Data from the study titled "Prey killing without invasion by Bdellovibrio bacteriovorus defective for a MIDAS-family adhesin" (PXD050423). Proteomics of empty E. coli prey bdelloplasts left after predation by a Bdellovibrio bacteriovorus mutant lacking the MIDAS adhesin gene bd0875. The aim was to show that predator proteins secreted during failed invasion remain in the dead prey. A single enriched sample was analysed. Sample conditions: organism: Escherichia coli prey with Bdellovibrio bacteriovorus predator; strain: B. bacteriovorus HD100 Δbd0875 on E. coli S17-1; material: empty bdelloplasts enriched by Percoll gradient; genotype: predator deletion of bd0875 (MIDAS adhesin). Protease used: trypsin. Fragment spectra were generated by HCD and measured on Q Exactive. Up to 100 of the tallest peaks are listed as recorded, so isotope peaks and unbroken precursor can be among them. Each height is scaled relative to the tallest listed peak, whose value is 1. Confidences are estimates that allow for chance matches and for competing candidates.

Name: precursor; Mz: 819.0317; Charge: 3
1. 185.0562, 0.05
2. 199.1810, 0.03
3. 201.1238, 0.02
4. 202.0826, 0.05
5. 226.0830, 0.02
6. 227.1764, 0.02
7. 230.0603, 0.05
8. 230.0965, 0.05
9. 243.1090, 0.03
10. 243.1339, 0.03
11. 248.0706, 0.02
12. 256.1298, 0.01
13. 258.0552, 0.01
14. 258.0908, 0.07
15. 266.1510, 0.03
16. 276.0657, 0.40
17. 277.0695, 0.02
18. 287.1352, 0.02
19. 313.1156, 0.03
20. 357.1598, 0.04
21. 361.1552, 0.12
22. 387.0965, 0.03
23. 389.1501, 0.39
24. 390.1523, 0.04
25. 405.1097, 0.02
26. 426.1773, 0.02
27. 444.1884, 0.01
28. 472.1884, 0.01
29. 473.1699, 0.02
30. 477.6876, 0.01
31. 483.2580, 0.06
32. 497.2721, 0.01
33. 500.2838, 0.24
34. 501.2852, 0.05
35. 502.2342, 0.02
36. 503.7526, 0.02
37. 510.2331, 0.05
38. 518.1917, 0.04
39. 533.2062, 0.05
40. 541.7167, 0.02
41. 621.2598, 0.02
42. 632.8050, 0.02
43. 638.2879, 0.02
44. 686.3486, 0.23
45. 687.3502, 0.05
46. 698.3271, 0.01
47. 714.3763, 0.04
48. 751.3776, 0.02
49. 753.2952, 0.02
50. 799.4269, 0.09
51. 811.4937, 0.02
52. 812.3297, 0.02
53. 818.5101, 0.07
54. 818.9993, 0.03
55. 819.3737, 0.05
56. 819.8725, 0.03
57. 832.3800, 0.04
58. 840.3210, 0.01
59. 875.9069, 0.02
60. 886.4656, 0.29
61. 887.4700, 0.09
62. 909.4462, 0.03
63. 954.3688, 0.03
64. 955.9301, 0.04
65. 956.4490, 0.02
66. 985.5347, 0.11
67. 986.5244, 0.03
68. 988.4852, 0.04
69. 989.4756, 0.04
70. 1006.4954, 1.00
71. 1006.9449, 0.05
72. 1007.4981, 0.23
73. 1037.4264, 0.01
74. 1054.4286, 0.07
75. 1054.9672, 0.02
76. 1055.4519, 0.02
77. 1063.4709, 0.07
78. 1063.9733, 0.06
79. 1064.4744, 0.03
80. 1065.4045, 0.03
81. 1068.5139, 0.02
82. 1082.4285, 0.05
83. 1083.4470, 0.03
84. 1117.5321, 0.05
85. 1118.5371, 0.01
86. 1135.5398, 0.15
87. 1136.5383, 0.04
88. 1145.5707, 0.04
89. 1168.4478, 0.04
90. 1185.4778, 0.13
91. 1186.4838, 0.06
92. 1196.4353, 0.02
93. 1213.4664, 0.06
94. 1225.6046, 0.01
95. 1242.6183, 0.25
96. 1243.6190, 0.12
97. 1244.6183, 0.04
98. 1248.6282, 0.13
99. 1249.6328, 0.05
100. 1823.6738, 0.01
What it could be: no confident match